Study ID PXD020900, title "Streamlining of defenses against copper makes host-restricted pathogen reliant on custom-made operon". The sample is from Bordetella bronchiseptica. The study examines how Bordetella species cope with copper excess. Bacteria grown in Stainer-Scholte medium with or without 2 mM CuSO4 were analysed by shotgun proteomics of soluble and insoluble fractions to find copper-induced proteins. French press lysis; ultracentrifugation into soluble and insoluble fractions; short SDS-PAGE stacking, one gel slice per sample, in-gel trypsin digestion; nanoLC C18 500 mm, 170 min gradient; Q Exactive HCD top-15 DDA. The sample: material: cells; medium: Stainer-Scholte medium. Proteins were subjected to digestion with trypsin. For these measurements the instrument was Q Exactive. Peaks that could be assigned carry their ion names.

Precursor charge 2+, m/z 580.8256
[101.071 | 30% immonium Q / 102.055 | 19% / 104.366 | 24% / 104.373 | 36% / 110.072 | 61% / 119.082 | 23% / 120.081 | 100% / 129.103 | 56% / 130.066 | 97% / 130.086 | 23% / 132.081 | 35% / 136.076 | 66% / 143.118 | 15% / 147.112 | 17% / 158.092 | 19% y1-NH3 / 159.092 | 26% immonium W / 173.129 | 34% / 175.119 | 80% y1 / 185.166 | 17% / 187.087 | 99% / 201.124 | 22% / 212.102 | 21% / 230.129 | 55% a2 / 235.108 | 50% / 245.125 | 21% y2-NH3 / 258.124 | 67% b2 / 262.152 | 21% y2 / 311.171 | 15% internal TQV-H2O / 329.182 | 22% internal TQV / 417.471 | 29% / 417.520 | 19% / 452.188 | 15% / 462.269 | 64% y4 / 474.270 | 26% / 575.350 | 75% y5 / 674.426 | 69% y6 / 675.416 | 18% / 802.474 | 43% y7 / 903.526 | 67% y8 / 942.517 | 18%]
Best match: AWTQVLSLSR
Certainty: 99%
Precursor mass error: +1.5 ppm
Cleavages seen: 7 of 9
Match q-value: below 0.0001
Observed mass: 1159.637 Da